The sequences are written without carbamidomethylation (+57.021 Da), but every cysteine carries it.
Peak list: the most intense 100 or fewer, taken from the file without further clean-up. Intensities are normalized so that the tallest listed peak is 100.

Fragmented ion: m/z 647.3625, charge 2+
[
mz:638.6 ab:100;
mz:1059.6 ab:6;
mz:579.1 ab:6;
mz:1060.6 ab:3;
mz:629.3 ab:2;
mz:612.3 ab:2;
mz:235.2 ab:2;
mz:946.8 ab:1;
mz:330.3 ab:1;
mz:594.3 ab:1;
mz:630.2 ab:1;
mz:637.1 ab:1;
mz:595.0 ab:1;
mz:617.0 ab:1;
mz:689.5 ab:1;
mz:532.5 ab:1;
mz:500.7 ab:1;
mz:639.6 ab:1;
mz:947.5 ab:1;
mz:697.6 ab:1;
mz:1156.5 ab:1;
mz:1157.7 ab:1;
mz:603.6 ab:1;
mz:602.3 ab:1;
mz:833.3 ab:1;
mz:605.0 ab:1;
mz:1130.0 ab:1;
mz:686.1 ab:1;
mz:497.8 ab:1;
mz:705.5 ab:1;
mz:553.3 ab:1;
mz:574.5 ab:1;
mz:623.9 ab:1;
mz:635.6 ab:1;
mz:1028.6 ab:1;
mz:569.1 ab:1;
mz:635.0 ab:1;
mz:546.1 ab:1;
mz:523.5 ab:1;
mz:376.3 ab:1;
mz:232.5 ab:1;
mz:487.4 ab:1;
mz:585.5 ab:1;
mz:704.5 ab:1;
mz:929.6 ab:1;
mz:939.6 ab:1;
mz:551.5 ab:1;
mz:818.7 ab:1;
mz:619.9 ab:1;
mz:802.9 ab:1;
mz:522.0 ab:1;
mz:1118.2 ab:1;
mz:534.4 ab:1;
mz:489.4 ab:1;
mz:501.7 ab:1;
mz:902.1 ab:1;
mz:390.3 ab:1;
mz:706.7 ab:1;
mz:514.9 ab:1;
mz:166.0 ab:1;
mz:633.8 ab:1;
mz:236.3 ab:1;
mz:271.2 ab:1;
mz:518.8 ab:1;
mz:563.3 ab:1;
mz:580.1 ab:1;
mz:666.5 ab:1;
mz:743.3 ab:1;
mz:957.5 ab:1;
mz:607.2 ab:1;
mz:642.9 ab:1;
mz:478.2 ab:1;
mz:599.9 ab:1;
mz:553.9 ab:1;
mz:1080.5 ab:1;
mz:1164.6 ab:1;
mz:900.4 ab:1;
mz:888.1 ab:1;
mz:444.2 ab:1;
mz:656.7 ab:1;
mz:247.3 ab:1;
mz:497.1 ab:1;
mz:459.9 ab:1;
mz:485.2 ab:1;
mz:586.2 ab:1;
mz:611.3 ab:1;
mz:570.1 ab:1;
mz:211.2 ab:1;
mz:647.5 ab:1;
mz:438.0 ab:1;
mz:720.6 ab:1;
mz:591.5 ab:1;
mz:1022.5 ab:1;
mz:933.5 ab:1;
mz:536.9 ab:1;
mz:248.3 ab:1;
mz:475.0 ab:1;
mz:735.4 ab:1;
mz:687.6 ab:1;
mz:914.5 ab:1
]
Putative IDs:
1) HPIQEVTLGATK, 90%
Elemental formula: C57H96N16O18 | Mass error: +1.2 ppm | Bonds covered: 2 of 11 | Residues the ladder does not order: I3-K12
Assigned peaks:
1059.6  y10
579.1  y11++ +P
638.6  parent-H2O++
1060.6  y10 iso1

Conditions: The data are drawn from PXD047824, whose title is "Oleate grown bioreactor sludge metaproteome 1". Shotgun metaproteomics and 16S rRNA gene sequencing were used to identify pathways and key microorganisms in anaerobic conversion of long-chain fatty acids by bioreactor sludge communities. Communities degrading saturated (stearate) and unsaturated (oleate) fatty acids were compared; this dataset holds gel fractions of the oleate-grown sludge. Recorded for this sample: organism: bioreactor sludge microbial community; material: anaerobic bioreactor sludge; treatment: oleate (C18:1); medium: oleate; extract: SDS-PAGE gel fraction, trypsin digest; method: nanoLC-MS/MS, LTQ-Orbitrap. Digestion: trypsin. Fragment ions were generated by CID. Fragment tolerance: 0.5 m/z.